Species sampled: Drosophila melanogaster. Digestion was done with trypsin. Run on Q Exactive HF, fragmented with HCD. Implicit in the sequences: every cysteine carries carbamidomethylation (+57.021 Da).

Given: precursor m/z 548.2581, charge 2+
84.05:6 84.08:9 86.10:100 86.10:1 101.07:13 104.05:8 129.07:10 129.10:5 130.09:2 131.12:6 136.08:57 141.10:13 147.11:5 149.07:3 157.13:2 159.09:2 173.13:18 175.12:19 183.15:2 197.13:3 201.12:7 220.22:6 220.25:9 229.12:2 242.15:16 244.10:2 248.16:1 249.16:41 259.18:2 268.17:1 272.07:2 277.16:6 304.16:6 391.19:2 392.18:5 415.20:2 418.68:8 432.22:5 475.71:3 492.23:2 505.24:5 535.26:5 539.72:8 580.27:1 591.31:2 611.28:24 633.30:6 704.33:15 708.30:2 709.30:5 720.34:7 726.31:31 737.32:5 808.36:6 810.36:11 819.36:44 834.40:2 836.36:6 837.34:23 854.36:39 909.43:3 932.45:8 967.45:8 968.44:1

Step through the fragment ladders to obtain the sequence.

From precursor m/z 548.2581 and charge 2+, the neutral mass comes to 1094.502 Da.

y series read C-terminus first; origin at water plus a proton (19.018):
y1 175.12: +156.10 = R
y2 304.16: +129.04 = E
y3 391.19: +87.03 = S
y4 505.24: +114.05 = N
y5 633.30: +128.06 = Q
y6 704.33: +71.03 = A
y7 819.36: +115.03 = D
y8 932.45: +113.09 = L/I
Subtracting the last y ion from MH+: 163.06 = Y

Take a proton (1.007) as the start and read the b series from the N-terminus:
b2 277.16: +276.15 = a gap (could be L/I + Y, in either order)
b3 392.18: +115.02 = D

Match = YLDAQNSER, mass (calc.) = 1094.499 Da. These steps cannot tell L from I.

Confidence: very high, 99%
Assignments:
L/I immonium: 86.10
Y immonium: 136.08
y7: 819.36
a2: 249.16
y1: 175.12
y6: 704.33
Q immonium: 101.07
y8: 932.45
internal LD-CO: 201.12
y5: 633.30
y2: 304.16
E-H2O immonium: 84.05
b2: 277.16
b3: 392.18
y4: 505.24
y3: 391.19
internal LD: 229.12